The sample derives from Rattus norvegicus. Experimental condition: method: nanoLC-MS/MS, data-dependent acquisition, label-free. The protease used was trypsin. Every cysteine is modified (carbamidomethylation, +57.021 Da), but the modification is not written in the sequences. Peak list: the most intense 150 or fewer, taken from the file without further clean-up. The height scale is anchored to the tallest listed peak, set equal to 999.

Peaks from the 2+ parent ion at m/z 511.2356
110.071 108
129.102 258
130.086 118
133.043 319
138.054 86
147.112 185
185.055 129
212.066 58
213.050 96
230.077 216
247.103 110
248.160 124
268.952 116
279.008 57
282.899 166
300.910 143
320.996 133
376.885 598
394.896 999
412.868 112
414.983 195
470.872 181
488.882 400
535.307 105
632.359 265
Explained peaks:
147.112 y1 +K
248.160 y2 +T
535.307 y5 +STV
632.359 y6 +P
230.077 b2 +DN
129.102 y1-H2O
130.086 y1-NH3
212.066 b2-H2O
213.050 b2-NH3
133.043 C(cam) immonium
Call: DNCPSTVTK (very strong)
Elemental formula: C40H68N12O17S; Matched intensity: 33%; Bond coverage: 5 of 8; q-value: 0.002; Protein's organism: Rattus norvegicus; Neutral mass: 1020.457 Da; Residues whose order the peaks leave open: D1-N2, S5-V7